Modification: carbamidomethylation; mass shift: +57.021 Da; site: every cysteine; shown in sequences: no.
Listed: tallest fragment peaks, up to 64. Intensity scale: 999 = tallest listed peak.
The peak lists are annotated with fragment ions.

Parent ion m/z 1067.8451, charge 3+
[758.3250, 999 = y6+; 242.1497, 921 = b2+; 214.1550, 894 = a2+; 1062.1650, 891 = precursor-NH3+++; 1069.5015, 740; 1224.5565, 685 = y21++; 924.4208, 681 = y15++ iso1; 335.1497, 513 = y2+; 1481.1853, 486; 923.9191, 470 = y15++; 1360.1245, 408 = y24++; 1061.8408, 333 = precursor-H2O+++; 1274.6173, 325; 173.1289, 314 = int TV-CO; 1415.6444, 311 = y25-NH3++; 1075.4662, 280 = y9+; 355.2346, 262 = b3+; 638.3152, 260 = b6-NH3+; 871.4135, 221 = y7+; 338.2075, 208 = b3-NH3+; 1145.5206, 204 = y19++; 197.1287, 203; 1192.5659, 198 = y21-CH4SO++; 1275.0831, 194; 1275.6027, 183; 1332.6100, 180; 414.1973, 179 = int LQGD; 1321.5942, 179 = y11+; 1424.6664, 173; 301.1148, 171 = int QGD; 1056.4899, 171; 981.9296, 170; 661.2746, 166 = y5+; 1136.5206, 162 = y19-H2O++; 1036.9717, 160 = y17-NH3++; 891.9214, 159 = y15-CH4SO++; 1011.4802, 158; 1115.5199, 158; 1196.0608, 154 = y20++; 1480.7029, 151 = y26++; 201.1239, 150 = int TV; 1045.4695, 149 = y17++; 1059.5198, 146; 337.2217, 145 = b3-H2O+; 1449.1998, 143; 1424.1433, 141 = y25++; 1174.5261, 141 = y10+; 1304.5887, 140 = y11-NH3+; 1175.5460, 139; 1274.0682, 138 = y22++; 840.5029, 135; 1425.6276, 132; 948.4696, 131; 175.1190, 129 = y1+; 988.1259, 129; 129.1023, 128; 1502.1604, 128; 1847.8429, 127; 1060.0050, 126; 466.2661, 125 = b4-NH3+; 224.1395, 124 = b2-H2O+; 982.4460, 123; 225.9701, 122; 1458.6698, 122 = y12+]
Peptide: QILQGDVGTTVQDPYQHFVGM[+15.9949]LPPNDCR
Estimated probability: 99%
Modified residues: oxidation on M21
Formula: C138H213N39O45S2
Monoisotopic mass: 3200.5019 Da
Error: +3.6 ppm
Matched intensity: 71%
Cleavages seen: 18 of 27
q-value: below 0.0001
Measured neutral mass: 3200.513 Da

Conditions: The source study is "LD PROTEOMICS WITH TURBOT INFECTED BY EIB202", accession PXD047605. The specimen is from Scophthalmus maximus. Sample details: material: liver lipid droplets; time: 48 hours post-injection; treatment: PBS injection (control). Digestion was done with trypsin. Acquisition details: instrument Q Exactive HF, fragmentation HCD.